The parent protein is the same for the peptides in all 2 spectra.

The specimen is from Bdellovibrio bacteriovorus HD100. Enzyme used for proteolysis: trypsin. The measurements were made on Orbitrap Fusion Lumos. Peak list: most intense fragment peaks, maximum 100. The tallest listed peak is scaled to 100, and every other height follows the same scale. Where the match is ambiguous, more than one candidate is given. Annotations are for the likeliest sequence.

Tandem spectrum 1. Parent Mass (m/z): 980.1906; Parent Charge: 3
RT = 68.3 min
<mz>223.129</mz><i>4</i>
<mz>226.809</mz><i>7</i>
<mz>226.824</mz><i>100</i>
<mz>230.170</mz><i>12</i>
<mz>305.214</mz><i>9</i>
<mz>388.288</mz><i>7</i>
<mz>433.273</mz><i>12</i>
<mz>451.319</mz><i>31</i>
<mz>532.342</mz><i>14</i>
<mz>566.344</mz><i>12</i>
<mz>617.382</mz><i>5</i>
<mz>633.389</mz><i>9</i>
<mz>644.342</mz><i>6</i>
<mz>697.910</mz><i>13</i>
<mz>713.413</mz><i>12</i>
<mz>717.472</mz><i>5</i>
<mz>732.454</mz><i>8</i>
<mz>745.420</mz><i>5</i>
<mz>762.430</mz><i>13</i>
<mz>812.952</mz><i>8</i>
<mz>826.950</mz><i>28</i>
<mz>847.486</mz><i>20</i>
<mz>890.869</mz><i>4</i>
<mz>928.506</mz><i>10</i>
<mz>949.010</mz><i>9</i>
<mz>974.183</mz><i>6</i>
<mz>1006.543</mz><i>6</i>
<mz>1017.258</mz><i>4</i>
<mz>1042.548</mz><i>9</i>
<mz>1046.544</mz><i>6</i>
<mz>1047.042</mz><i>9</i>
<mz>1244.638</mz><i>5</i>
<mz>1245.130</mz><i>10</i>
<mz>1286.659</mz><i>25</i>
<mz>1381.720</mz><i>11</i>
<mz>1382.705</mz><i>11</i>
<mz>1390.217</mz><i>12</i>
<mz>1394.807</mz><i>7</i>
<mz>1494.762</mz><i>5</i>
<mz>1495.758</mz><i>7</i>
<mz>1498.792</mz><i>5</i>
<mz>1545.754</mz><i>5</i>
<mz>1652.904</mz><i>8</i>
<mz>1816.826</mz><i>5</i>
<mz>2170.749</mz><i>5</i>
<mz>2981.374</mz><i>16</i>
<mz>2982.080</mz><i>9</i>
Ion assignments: {"tag ion": 305.21, "b2": 433.27, "y1": 451.32, "b3": 532.34, "y2": 566.34, "b4": 633.39, "b8(2+)": 697.91, "y3": 713.41, "b5": 732.45, "b9(2+)": 762.43, "b10(2+)": 826.95, "b6": 847.49, "y5": 928.51, "b12(2+)": 949.01, "precursor-H2O(3+)": 974.18, "y6": 1042.55, "y12(2+)": 1046.54, "y12(2+) 13C": 1047.04, "b17(2+)": 1244.64, "y16-NH3(2+)": 1245.13, "y8": 1286.66, "b8": 1394.81, "b10": 1652.90}
Peptide matches:
#1 [+304.2071]-GAVTVDK[+304.2071]DEEPFNTNFDK[+304.2071]: secure

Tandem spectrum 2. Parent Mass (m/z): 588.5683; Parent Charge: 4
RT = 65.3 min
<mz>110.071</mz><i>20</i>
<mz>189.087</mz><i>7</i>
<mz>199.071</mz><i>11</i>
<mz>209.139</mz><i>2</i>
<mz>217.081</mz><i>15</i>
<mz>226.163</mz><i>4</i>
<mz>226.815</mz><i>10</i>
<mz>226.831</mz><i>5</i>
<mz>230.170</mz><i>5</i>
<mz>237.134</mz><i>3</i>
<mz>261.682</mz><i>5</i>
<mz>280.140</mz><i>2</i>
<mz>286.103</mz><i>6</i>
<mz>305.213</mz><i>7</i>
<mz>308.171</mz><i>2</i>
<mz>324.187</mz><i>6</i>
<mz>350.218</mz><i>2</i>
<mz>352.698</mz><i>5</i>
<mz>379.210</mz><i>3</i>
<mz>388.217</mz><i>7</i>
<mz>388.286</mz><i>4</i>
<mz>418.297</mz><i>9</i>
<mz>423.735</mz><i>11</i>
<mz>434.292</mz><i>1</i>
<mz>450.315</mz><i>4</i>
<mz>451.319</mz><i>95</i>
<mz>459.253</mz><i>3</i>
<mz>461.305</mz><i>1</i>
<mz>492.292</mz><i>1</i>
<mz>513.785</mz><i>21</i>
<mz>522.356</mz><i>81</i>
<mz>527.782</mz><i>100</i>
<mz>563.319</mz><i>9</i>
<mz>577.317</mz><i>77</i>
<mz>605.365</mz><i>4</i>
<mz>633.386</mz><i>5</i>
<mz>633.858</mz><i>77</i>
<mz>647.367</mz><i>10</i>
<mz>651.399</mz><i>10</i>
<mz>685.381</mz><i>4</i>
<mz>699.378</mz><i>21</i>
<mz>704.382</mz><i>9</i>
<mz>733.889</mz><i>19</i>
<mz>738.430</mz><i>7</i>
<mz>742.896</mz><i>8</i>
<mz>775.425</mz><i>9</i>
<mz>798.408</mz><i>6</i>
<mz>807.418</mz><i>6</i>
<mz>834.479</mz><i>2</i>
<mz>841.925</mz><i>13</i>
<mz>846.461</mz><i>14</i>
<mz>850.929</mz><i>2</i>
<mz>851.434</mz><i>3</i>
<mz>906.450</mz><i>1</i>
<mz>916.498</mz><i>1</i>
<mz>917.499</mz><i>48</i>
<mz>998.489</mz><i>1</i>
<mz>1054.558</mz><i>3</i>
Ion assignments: {"H immonium": 110.07, "int(SE-CO)": 189.09, "int(SE-H2O)": 199.07, "int(HV-CO)": 209.14, "int(SE)": 217.08, "y1(2+)": 226.16, "int(HV)": 237.13, "y2(2+)": 261.68, "int(AAH)": 280.14, "tag ion": 305.21, "int(AHV)": 308.17, "int(HVL)": 350.22, "int(AAHV)": 379.21, "b1": 418.30, "y1-NH3": 434.29, "y1": 451.32, "y2": 522.36, "b8(2+)": 527.78, "b9(2+)": 577.32, "y3-H2O": 633.39, "b10(2+)": 633.86, "b3": 647.37, "y3": 651.40, "b11(2+)": 699.38, "b4": 704.38, "b12-H2O(2+)": 733.89, "y4": 738.43, "b12(2+)": 742.90, "b5": 775.43, "b13-H2O(2+)": 798.41, "b13(2+)": 807.42, "b14-H2O(2+)": 841.93, "b6": 846.46, "b14(2+)": 850.93, "b14(2+) 13C": 851.43, "b15-H2O(2+)": 906.45, "b7": 917.50, "b8": 1054.56}
Peptide matches:
#1 [+304.2071]-INDGAAAHVLMSESEAK[+304.2071]: secure

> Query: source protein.
Probable acetyl-CoA acetyltransferase (Bd2095, Q6MLB9).

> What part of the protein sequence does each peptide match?
GAVTVDKDEEPFNTNFDK (209-226), INDGAAAHVLMSESEAK (248-264).

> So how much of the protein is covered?
35 of 391 residues, which is 9%.